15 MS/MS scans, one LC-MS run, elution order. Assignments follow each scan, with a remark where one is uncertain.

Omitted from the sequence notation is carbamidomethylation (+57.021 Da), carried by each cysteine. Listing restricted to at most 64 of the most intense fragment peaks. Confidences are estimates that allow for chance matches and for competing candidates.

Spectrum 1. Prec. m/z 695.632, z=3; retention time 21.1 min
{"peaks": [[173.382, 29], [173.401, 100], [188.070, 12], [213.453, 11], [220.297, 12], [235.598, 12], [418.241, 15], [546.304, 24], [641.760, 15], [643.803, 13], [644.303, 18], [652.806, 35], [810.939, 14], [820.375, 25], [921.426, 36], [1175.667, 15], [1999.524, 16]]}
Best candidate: GVM[Oxidation]TCESPGTGATNCGAGVSR
Estimated confidence: very likely
Could also be: -
Modifications: oxidation on M3 | Chemical formula: C79H133N27O33S3 | Protein: Periplasmic oligopeptide-binding protein (oppA, A0A0D8FXN5)
Annotation:
ion	m/z
y4	418.241
y6	546.304
y8	820.375
y9	921.426
y14 2+	652.806
y14-H2O 2+	643.803
y14-H2O 2+ M+1	644.303

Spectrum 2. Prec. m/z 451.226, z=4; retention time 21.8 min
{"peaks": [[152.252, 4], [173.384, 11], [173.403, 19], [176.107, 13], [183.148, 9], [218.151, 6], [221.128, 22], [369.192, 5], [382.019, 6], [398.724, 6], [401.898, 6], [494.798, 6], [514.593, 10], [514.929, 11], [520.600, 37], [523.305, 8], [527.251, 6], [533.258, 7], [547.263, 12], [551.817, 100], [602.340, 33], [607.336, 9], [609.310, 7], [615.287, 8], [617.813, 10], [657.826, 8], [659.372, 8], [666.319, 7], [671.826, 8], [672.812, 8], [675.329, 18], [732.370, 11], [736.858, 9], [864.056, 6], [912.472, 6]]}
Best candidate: GANPIDHSVDHQEALAK
Estimated confidence: very likely
Could also be: -
Modifications: none | Chemical formula: C76H120N24O27 | Protein: Zinc-type alcohol dehydrogenase-like protein (FEAC_15920, A0A0D8FTQ5)
Annotation:
ion	m/z
y2	218.151
y6	659.372
y7 2+	398.724
y11 2+	617.813
y12 2+	675.329
y14 3+	520.600
y12-H2O 2+	666.319

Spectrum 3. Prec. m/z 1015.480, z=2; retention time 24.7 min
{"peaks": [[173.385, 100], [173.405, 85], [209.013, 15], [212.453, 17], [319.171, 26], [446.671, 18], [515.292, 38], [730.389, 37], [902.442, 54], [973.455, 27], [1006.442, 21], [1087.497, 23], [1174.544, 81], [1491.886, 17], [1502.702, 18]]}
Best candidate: DIVSNNNVSNAGN[Deamidated]GGTPVSGR
Estimated confidence: very likely
Could also be: -
Modifications: deamidation on N13 | Chemical formula: C80H132N28O34 | Protein: Right handed beta helix domain-containing protein (FEAC_11070, A0A0D8FW50)
Annotation:
ion	m/z
y3	319.171
y5	515.292
y8	730.389
y10	902.442
y11	973.455
y12	1087.497
y13	1174.544

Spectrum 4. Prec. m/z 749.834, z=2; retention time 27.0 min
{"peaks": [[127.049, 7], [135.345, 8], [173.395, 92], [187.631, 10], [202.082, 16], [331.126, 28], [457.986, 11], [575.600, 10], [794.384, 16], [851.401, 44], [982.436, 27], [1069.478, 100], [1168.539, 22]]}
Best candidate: SNEVSMGNEAAFSR
Estimated confidence: very likely
Could also be: -
Modifications: none | Chemical formula: C60H95N19O24S | Protein: Glutamate-1-semialdehyde 2,1-aminomutase (hemL, A0A0D8FXG7)
Annotation:
ion	m/z
y7	794.384
y8	851.401
y9	982.436
y10	1069.478
y11	1168.539
b2	202.082
b3	331.126

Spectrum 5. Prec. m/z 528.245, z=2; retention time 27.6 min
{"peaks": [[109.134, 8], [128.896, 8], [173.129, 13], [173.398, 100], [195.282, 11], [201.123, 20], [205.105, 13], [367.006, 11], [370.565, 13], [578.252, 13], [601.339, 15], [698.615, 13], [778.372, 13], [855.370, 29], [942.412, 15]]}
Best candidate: ISPDHLDQM
Estimated confidence: likely
Could also be: -
Annotation:
ion	m/z
y7	855.370
y8	942.412
b2	201.123
b7	778.372
a2	173.129

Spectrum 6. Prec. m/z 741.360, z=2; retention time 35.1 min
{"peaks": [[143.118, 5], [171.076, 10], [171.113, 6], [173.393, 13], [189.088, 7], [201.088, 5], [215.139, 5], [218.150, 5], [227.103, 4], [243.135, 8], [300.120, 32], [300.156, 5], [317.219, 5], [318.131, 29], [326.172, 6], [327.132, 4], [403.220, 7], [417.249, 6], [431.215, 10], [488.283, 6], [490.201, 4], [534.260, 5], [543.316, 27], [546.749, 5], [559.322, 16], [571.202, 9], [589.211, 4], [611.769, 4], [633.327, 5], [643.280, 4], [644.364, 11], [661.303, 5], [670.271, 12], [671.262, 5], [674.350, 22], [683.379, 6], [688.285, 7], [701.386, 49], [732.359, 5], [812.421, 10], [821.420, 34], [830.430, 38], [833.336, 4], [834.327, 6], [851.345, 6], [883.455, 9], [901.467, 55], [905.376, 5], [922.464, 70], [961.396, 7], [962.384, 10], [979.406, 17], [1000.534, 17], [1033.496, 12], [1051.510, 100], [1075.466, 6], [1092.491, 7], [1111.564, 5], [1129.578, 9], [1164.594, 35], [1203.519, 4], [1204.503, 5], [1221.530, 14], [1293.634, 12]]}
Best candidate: STEIETFDAALQ[Deamidated]R
Estimated confidence: near certain
Could also be: -
Modifications: deamidation on Q12 | Chemical formula: C63H100N16O25 | Protein: Peptide deformylase (def, A0A0D8FST1)
Annotation:
ion	m/z
y3	417.249
y4	488.283
y5	559.322
y6	674.350
y7	821.420
y8	922.464
y9	1051.510
y10	1164.594
y11	1293.634
b2	189.088
b3	318.131
b4	431.215
b6	661.303
y9-H2O	1033.496
b2-H2O	171.076
b3-H2O	300.120
a4	403.220
parent-H2O 2+	732.359
int EI-CO	215.139
int EI	243.135

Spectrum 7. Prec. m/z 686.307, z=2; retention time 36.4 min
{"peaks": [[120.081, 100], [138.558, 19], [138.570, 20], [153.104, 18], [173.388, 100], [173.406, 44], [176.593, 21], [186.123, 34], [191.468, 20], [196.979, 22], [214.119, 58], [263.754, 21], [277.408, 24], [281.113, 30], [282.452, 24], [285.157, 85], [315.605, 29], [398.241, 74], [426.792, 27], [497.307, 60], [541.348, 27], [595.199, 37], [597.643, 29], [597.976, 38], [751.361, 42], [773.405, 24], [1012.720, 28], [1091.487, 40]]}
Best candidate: NVAIVYDSNDFD
Estimated confidence: very likely
Could also be: -
Modifications: none | Chemical formula: C60H86N14O23 | Protein: Leucine-specific-binding protein (livK, A0A0D8FQH3)
Annotation:
ion	m/z
y2	281.113
b2	214.119
b3	285.157
b4	398.241
b5	497.307
a2	186.123
F immonium	120.081

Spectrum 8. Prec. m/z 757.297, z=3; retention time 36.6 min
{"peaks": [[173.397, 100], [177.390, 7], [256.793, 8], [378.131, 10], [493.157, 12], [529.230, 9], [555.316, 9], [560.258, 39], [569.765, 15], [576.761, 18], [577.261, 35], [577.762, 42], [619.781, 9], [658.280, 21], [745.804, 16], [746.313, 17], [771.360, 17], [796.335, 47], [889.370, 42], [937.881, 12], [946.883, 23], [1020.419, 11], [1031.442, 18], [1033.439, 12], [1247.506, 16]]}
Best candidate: DDFDWTDQTDEMIEGCHR
Estimated confidence: near certain
Could also be: -
Modifications: only the fixed ones | Chemical formula: C93H132N26O37S2 | Protein: Leucine--tRNA ligase (leuS, A0A0D8FV22)
Annotation:
ion	m/z
y4	529.230
y5	658.280
y6	771.360
y8	1031.442
y10	1247.506
y12 2+	745.804
y13 2+	796.335
y14 2+	889.370
y15 2+	946.883
y16 2+	1020.419
b3	378.131
b4	493.157
y15-H2O 2+	937.881
y12 2+ M+1	746.313

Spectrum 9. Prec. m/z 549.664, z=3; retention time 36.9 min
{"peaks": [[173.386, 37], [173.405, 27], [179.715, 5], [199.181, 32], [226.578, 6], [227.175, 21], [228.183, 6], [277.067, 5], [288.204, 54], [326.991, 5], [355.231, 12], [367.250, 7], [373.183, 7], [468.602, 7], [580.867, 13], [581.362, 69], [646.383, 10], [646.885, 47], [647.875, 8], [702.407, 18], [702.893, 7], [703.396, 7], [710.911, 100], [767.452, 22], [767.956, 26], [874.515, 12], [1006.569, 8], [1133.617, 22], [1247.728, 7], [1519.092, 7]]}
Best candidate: ILQMPLRPPVVN[Deamidated]IR
Estimated confidence: very likely
Could also be: -
Modifications: deamidation on N12 | Chemical formula: C75H131N21O18S | Protein: FtsX-like permease family protein (FEAC_14960, A0A0D8FUV1)
Annotation:
ion	m/z
y2	288.204
y10 2+	581.362
y11 2+	646.885
y12 2+	710.911
y13 2+	767.452
b2	227.175
b3	355.231
y12-NH3 2+	702.407
a2	199.181
y13 2+ M+1	767.956

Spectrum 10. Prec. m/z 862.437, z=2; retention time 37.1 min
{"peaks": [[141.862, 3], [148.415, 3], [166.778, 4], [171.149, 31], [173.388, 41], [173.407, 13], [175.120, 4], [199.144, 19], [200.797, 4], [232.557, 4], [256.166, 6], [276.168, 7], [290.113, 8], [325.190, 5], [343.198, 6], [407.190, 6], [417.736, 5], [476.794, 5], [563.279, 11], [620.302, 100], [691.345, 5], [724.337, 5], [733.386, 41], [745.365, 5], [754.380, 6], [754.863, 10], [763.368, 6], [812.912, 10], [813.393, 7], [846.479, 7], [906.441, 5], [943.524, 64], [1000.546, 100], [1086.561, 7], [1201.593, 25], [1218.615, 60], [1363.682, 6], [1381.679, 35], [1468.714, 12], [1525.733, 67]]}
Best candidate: VVGSYW[Dioxidation]GPLLGGTETR
Estimated confidence: very likely
Could also be: -
Modifications: dioxidation on W6 | Chemical formula: C77H118N20O25 | Protein: DUF8094 domain-containing protein (FEAC_28360, A0A0D8FQL1)
Annotation:
ion	m/z
y1	175.120
y2	276.168
y5	563.279
y6	620.302
y7	733.386
y8	846.479
y9	943.524
y10	1000.546
y12	1381.679
y12 2+	691.345
y13	1468.714
y14	1525.733
y14 2+	763.368
y15 2+	812.912
b2	199.144
b3	256.166
b4	343.198
b6	724.337
b12	1218.615
y11-NH3	1201.593
y12-H2O	1363.682
y14-NH3 2+	754.863
b4-H2O	325.190
b10-H2O	1086.561
a2	171.149

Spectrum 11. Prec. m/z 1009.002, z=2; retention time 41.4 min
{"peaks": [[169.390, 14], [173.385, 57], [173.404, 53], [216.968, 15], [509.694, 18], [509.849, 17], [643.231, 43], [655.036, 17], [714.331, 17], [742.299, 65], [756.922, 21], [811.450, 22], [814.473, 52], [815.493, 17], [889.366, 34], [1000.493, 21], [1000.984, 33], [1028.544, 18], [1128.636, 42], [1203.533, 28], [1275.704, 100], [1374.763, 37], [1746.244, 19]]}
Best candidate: CYAQ[Ammonia-loss]HVFSNLPSGIIATR
Estimated confidence: long shot
Could also be: -
Annotation:
ion	m/z
y8	814.473
y11	1128.636
y12	1275.704
y13	1374.763
b5	643.231
b6	742.299
b7	889.366
b10	1203.533
parent-NH3 2+	1000.493

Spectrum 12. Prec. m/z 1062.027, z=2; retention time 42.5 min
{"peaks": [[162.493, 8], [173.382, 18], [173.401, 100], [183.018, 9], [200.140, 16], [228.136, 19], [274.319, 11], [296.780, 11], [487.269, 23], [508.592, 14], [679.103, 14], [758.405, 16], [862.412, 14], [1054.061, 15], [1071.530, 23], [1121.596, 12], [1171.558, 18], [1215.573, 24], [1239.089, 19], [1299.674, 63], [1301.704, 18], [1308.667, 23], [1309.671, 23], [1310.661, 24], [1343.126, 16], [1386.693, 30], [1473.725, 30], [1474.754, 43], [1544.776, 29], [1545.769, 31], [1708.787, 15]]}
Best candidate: NLSTYASSPIW[Oxidation]SVVDGPWK
Estimated confidence: long shot
Could also be: NLSTYASSP[Oxidation]IWSVVDGPWK (long shot)
Positional isomers that this scan does not fully resolve.
Annotation (best match):
ion	m/z
y4	487.269
y11	1299.674
y12	1386.693
y13	1473.725
y14	1544.776
b2	228.136
y9-H2O	1071.530
a2	200.140
y14 M+1	1545.769

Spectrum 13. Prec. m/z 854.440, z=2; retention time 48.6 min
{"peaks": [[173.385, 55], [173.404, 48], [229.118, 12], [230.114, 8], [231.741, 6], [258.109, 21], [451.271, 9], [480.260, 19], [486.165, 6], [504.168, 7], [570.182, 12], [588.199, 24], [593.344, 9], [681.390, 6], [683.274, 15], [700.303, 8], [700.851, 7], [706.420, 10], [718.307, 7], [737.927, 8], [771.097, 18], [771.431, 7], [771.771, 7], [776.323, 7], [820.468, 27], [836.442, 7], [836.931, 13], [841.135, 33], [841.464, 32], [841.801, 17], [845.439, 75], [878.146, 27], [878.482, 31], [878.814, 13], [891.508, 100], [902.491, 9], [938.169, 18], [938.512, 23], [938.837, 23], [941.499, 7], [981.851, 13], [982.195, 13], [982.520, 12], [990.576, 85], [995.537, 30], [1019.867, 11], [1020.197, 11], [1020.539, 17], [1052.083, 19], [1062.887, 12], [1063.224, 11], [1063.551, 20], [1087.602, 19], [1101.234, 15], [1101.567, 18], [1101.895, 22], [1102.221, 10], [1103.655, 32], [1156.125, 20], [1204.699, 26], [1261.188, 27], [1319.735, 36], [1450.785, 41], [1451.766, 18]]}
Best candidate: QQ[Deamidated]MDTLVANLLAAYR
Estimated confidence: toss-up
Could also be: Q[Deamidated]QMDTLVANLLAAYR (toss-up)
Positional isomers that this scan does not fully resolve.
Protein: Neutral endopeptidase (pepO, A0A0D8FS07)
Annotation (best match):
ion	m/z
y4	480.260
y5	593.344
y6	706.420
y7	820.468
y8	891.508
y9	990.576
y10	1103.655
y11	1204.699
y12	1319.735
y13	1450.785
b2	258.109
b4	504.168
b6	718.307
b4-H2O	486.165
b5-NH3	588.199
b6-H2O	700.303
a2	230.114
parent-H2O 2+	845.439

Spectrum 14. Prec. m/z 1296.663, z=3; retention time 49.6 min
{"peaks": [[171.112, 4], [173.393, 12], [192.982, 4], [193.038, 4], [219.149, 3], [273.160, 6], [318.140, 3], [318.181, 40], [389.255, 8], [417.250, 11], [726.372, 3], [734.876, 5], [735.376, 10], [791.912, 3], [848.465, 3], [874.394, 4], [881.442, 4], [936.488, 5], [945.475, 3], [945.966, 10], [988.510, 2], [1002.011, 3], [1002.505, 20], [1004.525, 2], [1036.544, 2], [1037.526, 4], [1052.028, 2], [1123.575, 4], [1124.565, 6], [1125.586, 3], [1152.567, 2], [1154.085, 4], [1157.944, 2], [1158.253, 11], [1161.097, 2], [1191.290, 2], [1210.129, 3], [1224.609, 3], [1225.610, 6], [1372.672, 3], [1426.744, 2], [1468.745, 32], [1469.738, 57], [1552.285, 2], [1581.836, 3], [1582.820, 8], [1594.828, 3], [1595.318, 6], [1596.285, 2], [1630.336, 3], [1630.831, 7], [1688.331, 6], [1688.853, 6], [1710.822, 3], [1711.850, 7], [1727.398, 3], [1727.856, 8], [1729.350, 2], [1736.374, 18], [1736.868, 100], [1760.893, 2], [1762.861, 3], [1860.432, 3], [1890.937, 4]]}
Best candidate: AVFVPNASYSGPVKPSLSQ[Deamidated]FVELPFTSTSAEFN[Deamidated]VLR
Estimated confidence: toss-up
Could also be: -
Annotation:
ion	m/z
y8	936.488
y9	1037.526
y10	1124.565
y11	1225.610
y12	1372.672
y13	1469.738
y13 2+	735.376
y14	1582.820
y14 2+	791.912
y15	1711.850
y26 2+	1426.744
y29 2+	1595.318
y30 2+	1630.831
y32 2+	1736.374
b2	171.112
b3	318.181
b4	417.250
b23 2+	1210.129
y13-H2O 2+	726.372
y32-H2O 2+	1727.398
y32-NH3 2+	1727.856
a4	389.255

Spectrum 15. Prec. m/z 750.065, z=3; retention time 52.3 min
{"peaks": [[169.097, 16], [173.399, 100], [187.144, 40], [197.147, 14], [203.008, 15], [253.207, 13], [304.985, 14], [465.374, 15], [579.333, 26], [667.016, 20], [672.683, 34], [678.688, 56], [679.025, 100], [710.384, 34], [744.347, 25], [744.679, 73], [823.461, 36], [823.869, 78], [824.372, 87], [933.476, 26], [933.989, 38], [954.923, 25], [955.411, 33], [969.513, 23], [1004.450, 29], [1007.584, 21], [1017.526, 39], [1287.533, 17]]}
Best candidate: TLPATWDDDLLAILMHVRPA
Estimated confidence: very likely
Could also be: -
Modifications: none | Chemical formula: C102H162N26O29S | Protein: Oligopeptide-binding protein AppA (appA2, A0A0D8FSY8)
Annotation:
ion	m/z
y5	579.333
y6	710.384
y7	823.461
y9	1007.584
y16 2+	933.476
y18 2+	1017.526
y18 3+	678.688
y2-H2O	169.097
a2	187.144
y18 3+ M+1	679.025

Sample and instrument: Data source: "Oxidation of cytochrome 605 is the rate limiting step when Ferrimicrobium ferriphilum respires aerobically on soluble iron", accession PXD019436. The biological source of the sample is Ferrimicrobium acidiphilum DSM 19497. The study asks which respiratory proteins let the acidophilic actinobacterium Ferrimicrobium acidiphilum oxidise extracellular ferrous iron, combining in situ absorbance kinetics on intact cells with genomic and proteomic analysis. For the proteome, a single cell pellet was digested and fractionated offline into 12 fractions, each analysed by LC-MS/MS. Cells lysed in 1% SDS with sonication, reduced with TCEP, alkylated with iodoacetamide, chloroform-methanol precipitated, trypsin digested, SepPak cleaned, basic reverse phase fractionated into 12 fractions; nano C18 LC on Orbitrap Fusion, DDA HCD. Sample details: run type: fraction series; strain: DSM 19497; material: cells; fraction: basic reverse phase fraction 04. The peptides result from digestion with trypsin. MS instrument: Orbitrap Fusion | fragmentation: HCD.